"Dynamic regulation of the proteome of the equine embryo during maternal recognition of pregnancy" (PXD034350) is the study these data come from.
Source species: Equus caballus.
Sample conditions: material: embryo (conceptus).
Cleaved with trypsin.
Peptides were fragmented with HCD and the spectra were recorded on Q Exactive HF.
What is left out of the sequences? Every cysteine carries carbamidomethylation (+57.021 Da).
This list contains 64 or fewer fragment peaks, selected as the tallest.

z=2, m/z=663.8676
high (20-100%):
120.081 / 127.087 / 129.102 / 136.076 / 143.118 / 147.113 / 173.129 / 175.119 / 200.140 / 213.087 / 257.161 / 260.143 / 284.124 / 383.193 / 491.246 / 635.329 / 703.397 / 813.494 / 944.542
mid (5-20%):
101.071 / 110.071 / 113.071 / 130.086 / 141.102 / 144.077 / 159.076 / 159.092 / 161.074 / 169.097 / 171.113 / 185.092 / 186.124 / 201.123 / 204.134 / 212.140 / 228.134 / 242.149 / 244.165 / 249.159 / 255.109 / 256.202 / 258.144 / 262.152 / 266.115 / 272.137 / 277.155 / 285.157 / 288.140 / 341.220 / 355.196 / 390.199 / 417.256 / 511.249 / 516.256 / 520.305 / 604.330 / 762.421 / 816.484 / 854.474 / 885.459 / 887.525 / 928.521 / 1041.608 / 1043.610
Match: DPAVGAIVLTGGEK, probability 99%
Molecular formula: C58H99N15O20
Theoretical neutral mass: 1325.7191 Da
Intensity explained: 39%
Bonds covered: 10 of 13
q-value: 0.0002
Taxon: Equus caballus
Order not fixed by the main ion series: D1-P2, G11-E13
Matched peaks: 129.102 [y1-H2O], 130.086 [y1-NH3], 147.113 [y1], 185.092 [a2], 213.087 [b2], 228.134 [int. AVG], 242.149 [int. GAI], 258.144 [y2-H2O], 266.115 [b3-H2O], 284.124 [b3], 341.220 [int. VGAI], 355.196 [a4], 383.193 [b4], 390.199 [y4], 491.246 [y5], 511.249 [b6], 604.330 [y6], 703.397 [y7], 816.484 [y8], 887.525 [y9], 944.542 [y10], 1043.610 [y11]